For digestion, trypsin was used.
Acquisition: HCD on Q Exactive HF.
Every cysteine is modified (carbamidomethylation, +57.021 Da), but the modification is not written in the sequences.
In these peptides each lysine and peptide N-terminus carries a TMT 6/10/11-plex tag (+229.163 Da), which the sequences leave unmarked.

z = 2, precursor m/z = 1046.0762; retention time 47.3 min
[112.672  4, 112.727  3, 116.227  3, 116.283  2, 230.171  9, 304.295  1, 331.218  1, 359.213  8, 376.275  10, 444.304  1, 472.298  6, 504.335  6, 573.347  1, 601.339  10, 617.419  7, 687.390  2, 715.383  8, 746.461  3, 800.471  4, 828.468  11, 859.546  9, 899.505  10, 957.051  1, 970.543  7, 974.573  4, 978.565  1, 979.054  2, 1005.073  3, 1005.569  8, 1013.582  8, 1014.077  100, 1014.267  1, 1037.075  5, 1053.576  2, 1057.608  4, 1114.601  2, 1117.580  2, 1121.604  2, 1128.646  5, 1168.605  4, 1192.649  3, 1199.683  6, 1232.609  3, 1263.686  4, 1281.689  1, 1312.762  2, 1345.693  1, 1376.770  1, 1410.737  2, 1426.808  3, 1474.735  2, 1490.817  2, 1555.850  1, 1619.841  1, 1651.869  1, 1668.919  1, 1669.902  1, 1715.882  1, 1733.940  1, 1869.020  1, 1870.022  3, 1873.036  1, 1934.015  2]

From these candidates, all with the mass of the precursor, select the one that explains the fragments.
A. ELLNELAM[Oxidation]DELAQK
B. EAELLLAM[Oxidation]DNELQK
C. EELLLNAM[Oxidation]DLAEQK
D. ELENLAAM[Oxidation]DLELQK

ELENLAAM[Oxidation]DLELQK, choice D. The b and y ion matches total 8 for A, 8 for B, 6 for C and 24 for D.

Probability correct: 0.99
Marked peaks: [(376.275, "y1+"), (504.335, "y2+"), (617.419, "y3+"), (746.461, "y4+"), (859.546, "y5+"), (974.573, "y6+"), (1121.604, "y7+"), (1192.649, "y8+"), (1263.686, "y9+"), (1376.770, "y10+"), (1490.817, "y11+"), (1619.841, "y12+"), (359.213, "b1+"), (472.298, "b2+"), (601.339, "b3+"), (715.383, "b4+"), (828.468, "b5+"), (899.505, "b6+"), (970.543, "b7+"), (1117.580, "b8+"), (1232.609, "b9+"), (1345.693, "b10+"), (1474.735, "b11+"), (1715.882, "b13+"), (1057.608, "y7-CH4SO+"), (1128.646, "y8-CH4SO+"), (1199.683, "y9-CH4SO+"), (1312.762, "y10-CH4SO+"), (1426.808, "y11-CH4SO+"), (1555.850, "y12-CH4SO+"), (1053.576, "b8-CH4SO+"), (1168.605, "b9-CH4SO+"), (1281.689, "b10-CH4SO+"), (1410.737, "b11-CH4SO+"), (1651.869, "b13-CH4SO+"), (331.218, "a1+"), (444.304, "a2+"), (573.347, "a3+"), (687.390, "a4+"), (800.471, "a5+"), (1014.077, "precursor-CH4SO++"), (1037.075, "precursor-H2O++"), (230.171, "intact tag")]